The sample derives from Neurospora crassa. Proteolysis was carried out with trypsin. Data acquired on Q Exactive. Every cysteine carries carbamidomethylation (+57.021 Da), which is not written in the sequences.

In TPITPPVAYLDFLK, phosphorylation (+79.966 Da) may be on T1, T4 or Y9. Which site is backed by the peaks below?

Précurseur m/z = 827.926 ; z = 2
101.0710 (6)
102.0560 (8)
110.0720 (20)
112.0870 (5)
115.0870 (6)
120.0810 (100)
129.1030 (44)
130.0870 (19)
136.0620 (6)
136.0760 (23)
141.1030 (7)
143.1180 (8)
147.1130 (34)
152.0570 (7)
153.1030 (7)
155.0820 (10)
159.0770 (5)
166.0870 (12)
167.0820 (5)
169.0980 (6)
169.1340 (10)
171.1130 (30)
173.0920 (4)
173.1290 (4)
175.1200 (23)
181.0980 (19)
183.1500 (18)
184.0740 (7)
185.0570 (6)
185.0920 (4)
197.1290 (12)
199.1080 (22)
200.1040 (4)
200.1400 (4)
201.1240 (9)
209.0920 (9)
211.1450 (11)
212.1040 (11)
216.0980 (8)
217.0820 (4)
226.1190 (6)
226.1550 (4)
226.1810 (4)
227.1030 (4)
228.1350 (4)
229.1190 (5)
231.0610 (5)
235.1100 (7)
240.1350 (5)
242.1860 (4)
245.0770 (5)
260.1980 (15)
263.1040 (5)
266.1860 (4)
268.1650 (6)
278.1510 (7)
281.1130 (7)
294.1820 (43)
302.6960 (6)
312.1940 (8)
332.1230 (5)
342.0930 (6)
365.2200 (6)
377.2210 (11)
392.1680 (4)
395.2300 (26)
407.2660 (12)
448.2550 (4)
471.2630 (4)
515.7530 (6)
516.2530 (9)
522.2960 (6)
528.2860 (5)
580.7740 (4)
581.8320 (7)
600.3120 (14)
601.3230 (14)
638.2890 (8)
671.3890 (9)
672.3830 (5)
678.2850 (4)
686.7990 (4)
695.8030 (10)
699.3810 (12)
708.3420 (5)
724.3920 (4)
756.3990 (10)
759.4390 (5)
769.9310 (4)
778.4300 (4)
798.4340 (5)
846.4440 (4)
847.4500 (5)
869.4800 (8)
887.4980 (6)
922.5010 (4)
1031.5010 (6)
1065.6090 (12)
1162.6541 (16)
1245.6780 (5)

Modification at T4 explains b2 at 199.1080 and b3 at 312.1940; modification at T1 does not. When tested against y7 at 869.4800, y9 at 1065.6090 and y10 at 1162.6541, the placement at T4 holds and the placement at Y9 does not. The site of modification is T4; the peptide is TPIT(ph)PPVAYLDFLK.

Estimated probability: 95%
Matched peaks: 147.1130 -> y1, 260.1980 -> y2, 407.2660 -> y3, 522.2960 -> y4, 798.4340 -> y6, 869.4800 -> y7, 1065.6090 -> y9, 1162.6541 -> y10, 581.8320 -> y10++, 199.1080 -> b2, 312.1940 -> b3, 129.1030 -> y1-H2O, 130.0870 -> y1-NH3, 242.1860 -> y2-H2O, 1245.6780 -> y11-H3PO4, 181.0980 -> b2-H2O, 294.1820 -> b3-H2O, 395.2300 -> b4-H3PO4, 759.4390 -> b8-H3PO4, 922.5010 -> b9-H3PO4, 171.1130 -> a2, 169.1340 -> internal PV-CO, 183.1500 -> internal PI-CO, 197.1290 -> internal PV, 201.1240 -> internal LD-CO, 211.1450 -> internal PI, 229.1190 -> internal LD, 235.1100 -> internal AY, 263.1040 -> internal DF, 268.1650 -> internal PVA, 365.2200 -> internal PPVA, 528.2860 -> internal PPVAY, 120.0810 -> immonium F, 136.0760 -> immonium Y